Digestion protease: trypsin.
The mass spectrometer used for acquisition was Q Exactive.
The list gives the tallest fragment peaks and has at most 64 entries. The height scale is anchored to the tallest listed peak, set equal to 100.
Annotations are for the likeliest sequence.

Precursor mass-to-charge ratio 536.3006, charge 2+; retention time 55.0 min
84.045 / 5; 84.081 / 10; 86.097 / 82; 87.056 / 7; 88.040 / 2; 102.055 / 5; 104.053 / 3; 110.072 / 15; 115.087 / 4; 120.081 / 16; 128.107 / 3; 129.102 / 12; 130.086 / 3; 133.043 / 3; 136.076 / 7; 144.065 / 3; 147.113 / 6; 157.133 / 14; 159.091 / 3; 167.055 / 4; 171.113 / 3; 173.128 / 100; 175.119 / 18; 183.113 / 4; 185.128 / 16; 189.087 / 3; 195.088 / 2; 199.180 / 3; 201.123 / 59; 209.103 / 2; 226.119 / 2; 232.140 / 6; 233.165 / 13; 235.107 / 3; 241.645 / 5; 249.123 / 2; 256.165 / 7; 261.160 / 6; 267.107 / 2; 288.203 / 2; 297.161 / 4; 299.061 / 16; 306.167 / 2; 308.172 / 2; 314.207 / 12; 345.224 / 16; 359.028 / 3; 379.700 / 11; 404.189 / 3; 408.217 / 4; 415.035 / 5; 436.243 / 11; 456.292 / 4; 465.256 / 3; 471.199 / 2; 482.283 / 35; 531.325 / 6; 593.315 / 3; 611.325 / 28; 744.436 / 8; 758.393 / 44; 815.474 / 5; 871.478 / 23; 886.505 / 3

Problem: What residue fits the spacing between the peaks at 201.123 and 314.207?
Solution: The residue matching the gap of 113.084 is leucine or isoleucine (L/I), residue mass 113.084.

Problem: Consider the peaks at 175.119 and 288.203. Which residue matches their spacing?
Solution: Gap: 113.084 | Match: leucine or isoleucine (L/I) | Residue mass: 113.084

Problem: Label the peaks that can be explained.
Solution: y1 = 175.119 | y2 = 288.203 | y3 = 345.224 | y4 = 482.283 | y4++ = 241.645 | y5 = 611.325 | y5++ = 306.167 | y6 = 758.393 | y6++ = 379.700 | y7 = 871.478 | y7++ = 436.243 | b2 = 201.123 | b3 = 314.207 | y4-NH3 = 465.256 | y5-H2O = 593.315 | y5-H2O++ = 297.161 | b2-H2O = 183.113 | a2 = 173.128 | internal-GI = 171.113 | internal-HG = 195.088 | internal-LF-CO = 233.165 | internal-LF = 261.160 | internal-EH = 267.107 | internal-HGI = 308.172 | internal-FEHG = 471.199 | imm. E-H2O = 84.045 | imm. L/I = 86.097 | imm. E = 102.055 | imm. H = 110.072 | imm. F = 120.081

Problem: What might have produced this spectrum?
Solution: SLLFEHGIR
Estimated confidence: 99%
Close rivals: none in contention

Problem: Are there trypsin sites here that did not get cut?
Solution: None present.